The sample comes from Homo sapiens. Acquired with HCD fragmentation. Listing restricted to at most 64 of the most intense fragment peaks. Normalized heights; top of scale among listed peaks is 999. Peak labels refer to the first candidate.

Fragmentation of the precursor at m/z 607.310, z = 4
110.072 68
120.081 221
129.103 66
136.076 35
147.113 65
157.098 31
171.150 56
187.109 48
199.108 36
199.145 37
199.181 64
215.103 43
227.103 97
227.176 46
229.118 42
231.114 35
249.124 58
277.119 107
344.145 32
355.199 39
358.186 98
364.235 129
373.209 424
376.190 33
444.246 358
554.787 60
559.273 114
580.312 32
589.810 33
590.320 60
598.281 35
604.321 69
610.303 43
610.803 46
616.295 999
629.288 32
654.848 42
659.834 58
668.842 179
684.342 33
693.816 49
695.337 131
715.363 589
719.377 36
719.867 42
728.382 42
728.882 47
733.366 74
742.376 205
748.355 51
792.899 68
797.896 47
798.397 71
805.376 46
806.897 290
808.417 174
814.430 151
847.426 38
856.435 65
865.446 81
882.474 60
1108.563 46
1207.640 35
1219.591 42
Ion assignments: 110.072 imm(H); 120.081 imm(F); 129.103 y1-18; 147.113 y1; 157.098 VG internal; 171.150 VV-28 internal; 187.109 y3^2; 199.108 PE-28 internal; 199.145 VV internal; 199.181 a2; 215.103 DV internal; 227.103 PE internal; 227.176 b2; 229.118 DL internal; 249.124 EF-28 internal; 277.119 EF internal; 344.145 DVE internal; 355.199 y3-18; 358.186 y7^2; 364.235 b3; 373.209 y3; 376.190 VEF internal; 444.246 y4; 554.787 b10^2; 559.273 y5; 580.312 b5; 598.281 y6-18; 604.321 b11^2; 610.303 y11^2; 610.803 y11^2+i; 616.295 y6; 659.834 y12^2; 668.842 b12^2; 695.337 b6; 715.363 y7; 733.366 b13-18^2; 742.376 b13^2; 797.896 b14-18^2; 798.397 b14-18^2+i; 806.897 b14^2; 808.417 b7; 814.430 y8; 847.426 b8-18; 856.435 b15^2; 865.446 b8; 1108.563 b10; 1207.640 b11; 1219.591 y11
Candidate: ILHSEDLGKDVEFEVVGDAPEK
Match confidence: 99%
Modifications: none | Calculated monoisotopic mass: 2425.2013 Da | Explained intensity: 89% | Protein match: SUMO-activating enzyme subunit 2 (UBA2, Q9UBT2) | Organism: Homo sapiens | Residues whose order the peaks leave open: S4-E5, K9-D10, P20-E21